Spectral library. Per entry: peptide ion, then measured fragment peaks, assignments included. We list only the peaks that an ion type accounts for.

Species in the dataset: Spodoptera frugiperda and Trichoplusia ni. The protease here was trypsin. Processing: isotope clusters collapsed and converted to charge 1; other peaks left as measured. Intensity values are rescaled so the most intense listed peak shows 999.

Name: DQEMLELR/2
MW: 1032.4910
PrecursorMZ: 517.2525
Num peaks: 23
158.092 17 y1-NH3+
175.119 93 y1+
216.098 36 a2+
226.083 64 b2-H2O+
227.066 121 b2-NH3+
243.134 16 int LE
244.093 317 b2+
261.091 13 int EM
271.176 42 y2-NH3+
288.203 229 y2+
355.125 18 b3-H2O+
356.109 89 b3-NH3+
373.135 136 b3+
374.177 14 int EML
399.237 26 y3-H2O+
417.246 232 y3+
487.152 13 b4-NH3+
530.330 358 y4+
661.371 560 y5+
772.402 100 y6-H2O+
790.413 999 y6+
900.464 57 y7-H2O+
901.448 102 y7-NH3+
Est. probability: 99%